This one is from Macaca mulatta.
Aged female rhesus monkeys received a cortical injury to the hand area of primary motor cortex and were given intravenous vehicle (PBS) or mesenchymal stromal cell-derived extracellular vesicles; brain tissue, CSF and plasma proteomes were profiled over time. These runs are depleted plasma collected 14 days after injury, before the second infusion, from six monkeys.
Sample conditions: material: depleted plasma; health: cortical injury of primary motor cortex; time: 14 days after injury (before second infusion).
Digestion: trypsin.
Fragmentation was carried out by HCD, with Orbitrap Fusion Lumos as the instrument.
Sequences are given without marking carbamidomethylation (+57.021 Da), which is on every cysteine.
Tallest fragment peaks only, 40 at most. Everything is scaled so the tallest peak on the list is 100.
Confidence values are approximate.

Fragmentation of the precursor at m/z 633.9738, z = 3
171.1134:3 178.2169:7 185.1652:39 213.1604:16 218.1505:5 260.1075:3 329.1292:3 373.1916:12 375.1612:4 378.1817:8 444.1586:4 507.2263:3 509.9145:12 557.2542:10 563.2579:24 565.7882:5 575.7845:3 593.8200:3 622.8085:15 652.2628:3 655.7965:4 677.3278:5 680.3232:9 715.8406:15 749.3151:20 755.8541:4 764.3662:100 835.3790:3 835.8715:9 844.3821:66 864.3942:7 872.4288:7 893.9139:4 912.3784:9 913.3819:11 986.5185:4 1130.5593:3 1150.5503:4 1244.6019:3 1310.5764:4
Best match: LVCPADNPRAEGLECAK
Certainty: very strong, 99%
PTMs: only the fixed ones
Error: +0.9 ppm
Bond coverage: 11 of 16
Organism: Macaca mulatta
Measured neutral mass: 1898.900 Da
Ions assigned: 185.1652: a2, 213.1604: b2, 218.1505: y2, 260.1075: VC internal, 329.1292: CPA internal, 373.1916: b3, 378.1817: y3, 444.1586: CPAD internal, 507.2263: y4, 509.9145: y14^3, 563.2579: y15^3, 565.7882: y10^2, 622.8085: y11^2, 677.3278: y6, 680.3232: y12^2, 715.8406: y13^2, 755.8541: y14-NH3^2, 764.3662: y14^2, 835.3790: y15-H2O^2, 835.8715: y15-NH3^2, 844.3821: y15^2, 893.9139: y16^2, 1130.5593: y10, 1244.6019: y11
Likely co-fragmented peptide: AVCQDGKLIYPSCEEK [z=3] - 171.1134: b2, 652.2628: y5, 749.3151: y6, 872.4288: b8, 912.3784: y7